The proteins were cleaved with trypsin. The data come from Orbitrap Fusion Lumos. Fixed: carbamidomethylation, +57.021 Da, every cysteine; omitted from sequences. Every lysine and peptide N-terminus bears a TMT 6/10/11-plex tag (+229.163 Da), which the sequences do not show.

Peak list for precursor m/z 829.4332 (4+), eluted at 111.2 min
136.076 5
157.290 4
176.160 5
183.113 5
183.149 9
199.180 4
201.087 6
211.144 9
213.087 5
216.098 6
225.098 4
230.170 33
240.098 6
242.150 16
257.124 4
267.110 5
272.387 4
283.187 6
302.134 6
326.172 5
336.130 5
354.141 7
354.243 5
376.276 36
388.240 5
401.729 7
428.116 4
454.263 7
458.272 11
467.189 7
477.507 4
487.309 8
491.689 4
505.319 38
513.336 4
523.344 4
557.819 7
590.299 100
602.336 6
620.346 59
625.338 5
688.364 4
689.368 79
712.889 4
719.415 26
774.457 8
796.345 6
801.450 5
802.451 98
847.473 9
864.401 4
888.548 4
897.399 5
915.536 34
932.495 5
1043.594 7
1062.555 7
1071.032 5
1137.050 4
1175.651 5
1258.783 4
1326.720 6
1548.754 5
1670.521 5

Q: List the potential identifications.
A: GTSDVLLQAETLAEEHSELSQQVDEK
Confidence in the match: 0.99

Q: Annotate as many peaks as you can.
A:
ion	m/z
y1 +K	376.276
y2 +E	505.319
y3 +D	620.346
y4 +V	719.415
y5 +Q	847.473
y7 +SQ	1062.555
y8 +L	1175.651
b2 +GT	388.240
b4 +SD	590.299
b5 +V	689.368
b6 +L	802.451
b7 +L	915.536
b8 +Q	1043.594
y2-18	487.309
y3-18	602.336
b11-18	1326.720
a6	774.457
internal AE	201.087
internal SQ	216.098
internal HS	225.098
internal LQ	242.150
internal QQ	257.124
internal EH	267.110
internal SDV	302.134
internal EHS-18	336.130
internal EHS	354.141
internal AEEH	467.189
whole tag	230.170

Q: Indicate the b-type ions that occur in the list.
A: b2, b4, b5, b6, b7 and b8.